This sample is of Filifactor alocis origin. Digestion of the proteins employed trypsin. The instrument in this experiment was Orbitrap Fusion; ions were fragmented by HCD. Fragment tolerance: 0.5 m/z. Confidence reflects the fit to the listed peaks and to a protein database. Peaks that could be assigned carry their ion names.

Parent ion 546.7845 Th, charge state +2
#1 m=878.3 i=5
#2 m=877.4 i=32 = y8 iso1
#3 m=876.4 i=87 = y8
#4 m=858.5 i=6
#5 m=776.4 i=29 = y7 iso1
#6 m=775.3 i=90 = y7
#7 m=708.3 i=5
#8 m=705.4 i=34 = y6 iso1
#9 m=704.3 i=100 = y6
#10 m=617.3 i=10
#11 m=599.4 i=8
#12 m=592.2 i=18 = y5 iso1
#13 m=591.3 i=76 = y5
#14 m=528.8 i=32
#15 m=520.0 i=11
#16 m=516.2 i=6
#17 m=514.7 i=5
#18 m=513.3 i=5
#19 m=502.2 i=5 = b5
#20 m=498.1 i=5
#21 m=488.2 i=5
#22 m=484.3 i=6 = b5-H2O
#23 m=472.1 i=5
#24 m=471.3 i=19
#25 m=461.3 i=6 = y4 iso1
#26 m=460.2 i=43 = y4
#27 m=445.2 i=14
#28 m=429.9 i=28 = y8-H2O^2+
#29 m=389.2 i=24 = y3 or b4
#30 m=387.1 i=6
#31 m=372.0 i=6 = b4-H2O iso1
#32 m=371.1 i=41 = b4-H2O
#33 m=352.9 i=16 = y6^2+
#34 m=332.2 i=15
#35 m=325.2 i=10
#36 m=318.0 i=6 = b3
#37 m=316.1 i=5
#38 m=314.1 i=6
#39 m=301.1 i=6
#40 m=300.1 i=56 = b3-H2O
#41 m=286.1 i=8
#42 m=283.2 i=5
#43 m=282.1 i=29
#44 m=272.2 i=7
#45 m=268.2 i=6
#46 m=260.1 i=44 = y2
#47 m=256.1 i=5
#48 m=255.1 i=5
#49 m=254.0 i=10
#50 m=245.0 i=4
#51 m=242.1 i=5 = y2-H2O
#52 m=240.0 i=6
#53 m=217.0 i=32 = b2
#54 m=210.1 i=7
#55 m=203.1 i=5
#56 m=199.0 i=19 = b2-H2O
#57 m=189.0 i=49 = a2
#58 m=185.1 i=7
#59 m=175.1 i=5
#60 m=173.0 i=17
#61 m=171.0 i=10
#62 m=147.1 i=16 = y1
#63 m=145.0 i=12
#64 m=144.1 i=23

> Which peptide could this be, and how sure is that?
1. DTTALMAELK - 99%

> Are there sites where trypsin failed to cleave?
Zero missed sites.

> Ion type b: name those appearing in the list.
b2, b3 and b5.

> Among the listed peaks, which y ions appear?
y1, y2, y4, y5, y6, y7 and y8.

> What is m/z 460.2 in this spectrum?
The peak at m/z 460.2 is assigned to y4, which represents the last 4 residues (AELK), charge 1+.